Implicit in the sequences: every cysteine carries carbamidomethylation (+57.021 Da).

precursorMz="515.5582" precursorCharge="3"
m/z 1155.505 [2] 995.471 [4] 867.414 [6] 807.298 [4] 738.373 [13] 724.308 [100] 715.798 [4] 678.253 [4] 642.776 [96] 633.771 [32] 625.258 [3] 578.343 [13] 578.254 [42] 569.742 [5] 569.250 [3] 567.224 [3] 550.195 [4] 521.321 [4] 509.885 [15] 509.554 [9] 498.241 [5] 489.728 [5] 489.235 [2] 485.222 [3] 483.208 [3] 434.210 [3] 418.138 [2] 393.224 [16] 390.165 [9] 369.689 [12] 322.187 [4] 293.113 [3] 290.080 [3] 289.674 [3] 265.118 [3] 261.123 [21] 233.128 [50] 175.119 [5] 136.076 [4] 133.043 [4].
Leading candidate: PYECQECGKAFR [very strong, 99%]
PTMs: only the fixed ones | Monoisotopic mass: 1543.6548 Da | Precursor error: -1.3 ppm | Matched intensity: 98% | Measured neutral mass: 1543.653 Da
Fragment ions:
Imm-C(cam): 133.043
Imm-Y: 136.076
y1: 175.119
a2: 233.128
b2: 261.123
internal YE-CO: 265.118
y5²⁺: 289.674
internal EC: 290.080
internal YE: 293.113
y2: 322.187
y6²⁺: 369.689
b3: 390.165
y3: 393.224
internal ECQ: 418.138
y7²⁺: 434.210
y11³⁺: 483.208
y8-H2O²⁺: 489.235
y8-NH3²⁺: 489.728
y8²⁺: 498.241
parent-H2O³⁺: 509.554
parent-NH3³⁺: 509.885
y4: 521.321
b4: 550.195
y9-H2O²⁺: 569.250
y9-NH3²⁺: 569.742
y9²⁺: 578.254
y5: 578.343
y10-H2O²⁺: 633.771
y10²⁺: 642.776
b5: 678.253
y11-NH3²⁺: 715.798
y11²⁺: 724.308
y6: 738.373
b6: 807.298
y7: 867.414
y8: 995.471
y9: 1155.505

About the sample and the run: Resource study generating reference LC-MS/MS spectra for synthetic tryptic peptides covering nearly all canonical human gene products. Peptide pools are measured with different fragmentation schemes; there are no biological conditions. Experimental condition: run type: standard. These are HCD spectra. The peptides are synthetic standards.